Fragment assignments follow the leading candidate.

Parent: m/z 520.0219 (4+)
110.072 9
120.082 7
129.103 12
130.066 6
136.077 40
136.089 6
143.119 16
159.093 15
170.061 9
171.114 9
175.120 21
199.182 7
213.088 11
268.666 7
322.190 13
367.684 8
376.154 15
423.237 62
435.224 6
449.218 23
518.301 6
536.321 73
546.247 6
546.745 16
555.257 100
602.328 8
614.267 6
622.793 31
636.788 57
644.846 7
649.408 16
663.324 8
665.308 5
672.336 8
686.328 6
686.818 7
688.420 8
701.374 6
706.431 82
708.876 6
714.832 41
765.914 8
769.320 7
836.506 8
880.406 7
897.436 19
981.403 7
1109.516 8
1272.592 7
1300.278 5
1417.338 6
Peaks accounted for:
175.12,y1
322.19,y2
423.24,y3
536.32,y4
268.67,y4 2+
649.41,y5
706.43,y6
367.68,b6 2+
897.44,b7
449.22,b7 2+
1109.52,b9
555.26,b9 2+
1272.59,b10
636.79,b10 2+
686.33,b11 2+
714.83,b12 2+
688.42,y6-H2O
880.41,b7-NH3
546.25,b9-H2O 2+
546.75,b9-NH3 2+
143.12,internal GL-CO
171.11,internal GL
213.09,internal PD
376.15,internal YPD
110.07,imm. H
120.08,imm. F
136.08,imm. Y
Peptide matches:
1. KPENHQYPDYVGLLTFR [near certain]
Theoretical neutral mass: 2076.0429 Da
Explained intensity: 78%
Bonds covered: 10 of 16
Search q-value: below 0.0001
From protein: Aminotransferase (C3Y92_10570, A0A4V0YQV7)
Residues whose order the peaks leave open: K1-Q6, P8-D9

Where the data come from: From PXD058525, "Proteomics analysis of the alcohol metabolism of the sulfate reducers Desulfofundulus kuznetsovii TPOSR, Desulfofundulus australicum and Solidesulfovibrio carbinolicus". enzyme=trypsin. Setup: Orbitrap Exploris 480, HCD.